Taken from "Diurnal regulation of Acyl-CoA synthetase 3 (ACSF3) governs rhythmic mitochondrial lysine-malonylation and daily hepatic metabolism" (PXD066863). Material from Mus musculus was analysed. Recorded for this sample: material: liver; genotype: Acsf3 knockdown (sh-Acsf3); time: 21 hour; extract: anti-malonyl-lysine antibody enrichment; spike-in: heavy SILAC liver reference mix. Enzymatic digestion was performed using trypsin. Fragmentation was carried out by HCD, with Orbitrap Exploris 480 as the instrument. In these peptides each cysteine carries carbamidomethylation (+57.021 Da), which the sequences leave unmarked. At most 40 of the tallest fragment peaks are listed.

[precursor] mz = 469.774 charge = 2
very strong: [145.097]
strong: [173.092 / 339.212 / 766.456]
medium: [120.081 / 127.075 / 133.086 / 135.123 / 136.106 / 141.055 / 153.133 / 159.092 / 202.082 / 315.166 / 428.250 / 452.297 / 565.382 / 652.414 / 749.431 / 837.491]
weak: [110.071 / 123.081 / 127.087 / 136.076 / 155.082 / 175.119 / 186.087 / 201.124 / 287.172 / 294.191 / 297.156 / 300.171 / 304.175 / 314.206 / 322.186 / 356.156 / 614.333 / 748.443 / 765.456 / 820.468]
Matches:
* TANSLLWK[+6.0201] - confident, 99%
Mods: a heavy SILAC label on K8
Formula: C37[13C]6H69N11O12
Monoisotopic mass: 937.5328 Da
Intensity explained: 87%
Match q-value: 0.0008
From protein: Carboxylesterase 1D (Ces1d, Q8VCT4)
Residues: 375-382
Precursor neutral mass: 937.533 Da
Peak labels: y1-H2O at 135.123, y1-NH3 at 136.106, a2 at 145.097, y1 at 153.133, b2-H2O at 155.082, imm W at 159.092, b2 at 173.092, AN internal at 186.087, SL internal at 201.124, NS internal at 202.082, NSL-H2O internal at 297.156, LW internal at 300.171, SLL internal at 314.206, NSL internal at 315.166, y2-NH3 at 322.186, y2 at 339.212, b4-H2O at 356.156, NSLL internal at 428.250, y3 at 452.297, y4 at 565.382, y5 at 652.414, y6-H2O at 748.443, y6-NH3 at 749.431, y6 at 766.456, y7-NH3 at 820.468, y7 at 837.491